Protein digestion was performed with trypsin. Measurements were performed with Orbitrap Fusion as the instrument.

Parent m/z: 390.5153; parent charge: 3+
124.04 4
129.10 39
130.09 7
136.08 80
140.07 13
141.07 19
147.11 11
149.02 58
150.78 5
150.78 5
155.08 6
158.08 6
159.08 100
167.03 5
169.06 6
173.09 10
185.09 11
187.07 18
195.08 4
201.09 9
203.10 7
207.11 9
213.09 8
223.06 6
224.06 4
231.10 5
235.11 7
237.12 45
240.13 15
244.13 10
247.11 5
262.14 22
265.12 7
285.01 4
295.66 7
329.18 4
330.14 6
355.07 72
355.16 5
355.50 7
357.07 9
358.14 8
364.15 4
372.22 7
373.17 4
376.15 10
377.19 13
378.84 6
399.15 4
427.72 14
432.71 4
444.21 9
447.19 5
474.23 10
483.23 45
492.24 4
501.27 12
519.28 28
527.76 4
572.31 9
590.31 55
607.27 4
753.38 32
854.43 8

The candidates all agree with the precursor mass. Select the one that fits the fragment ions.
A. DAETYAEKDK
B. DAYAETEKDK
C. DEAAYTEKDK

A: DAETYAEKDK. Matched b and y fragment ions: 12 for A, 6 for B and 6 for C.

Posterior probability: 0.99
Annotation:
147.11: y1
262.14: y2
519.28: y4
590.31: y5
295.66: y5^2
753.38: y6
377.19: y6^2
854.43: y7
427.72: y7^2
492.24: y8^2
527.76: y9^2
187.07: b2
129.10: y1-H2O
130.09: y1-NH3
244.13: y2-H2O
372.22: y3-H2O
501.27: y4-H2O
572.31: y5-H2O
483.23: y8-H2O^2
169.06: b2-H2O
399.15: b4-H2O
159.08: a2
173.09: AE-CO internal
201.09: AE internal
203.10: ET-CO internal
207.11: YA-CO internal
213.09: ET-H2O internal
231.10: ET internal
235.11: YA internal
237.12: TY-CO internal
247.11: TY-H2O internal
265.12: TY internal
329.18: AEK internal
355.16: EKD-H2O internal
364.15: YAE internal
373.17: EKD internal
444.21: AEKD internal
136.08: imm. Y